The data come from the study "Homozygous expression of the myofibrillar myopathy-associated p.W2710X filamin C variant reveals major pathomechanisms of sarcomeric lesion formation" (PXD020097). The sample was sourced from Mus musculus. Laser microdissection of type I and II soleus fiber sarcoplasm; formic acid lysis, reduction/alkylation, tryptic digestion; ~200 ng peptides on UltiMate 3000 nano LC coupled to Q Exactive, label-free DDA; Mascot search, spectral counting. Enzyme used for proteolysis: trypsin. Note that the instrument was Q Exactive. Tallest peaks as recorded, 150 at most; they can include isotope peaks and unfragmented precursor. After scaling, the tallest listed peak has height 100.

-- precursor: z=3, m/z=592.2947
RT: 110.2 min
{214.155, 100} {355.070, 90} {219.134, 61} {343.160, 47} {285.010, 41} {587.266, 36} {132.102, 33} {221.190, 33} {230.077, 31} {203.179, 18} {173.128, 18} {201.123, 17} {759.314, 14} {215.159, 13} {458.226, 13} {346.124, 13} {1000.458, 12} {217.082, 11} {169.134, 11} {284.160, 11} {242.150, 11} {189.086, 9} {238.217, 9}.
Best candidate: [Carbamidomethyl]-AISEELDNALNDITSL
How sure: speculative
Annotated peaks:
214.16  a2
219.13  y2
343.16  int LDN
587.27  b5
132.10  y1
230.08  int DN
201.12  y2-H2O
215.16  a2 M+1
458.23  b4
346.12  int SEE
1000.46  b9
217.08  int SE
242.15  b2
189.09  int TS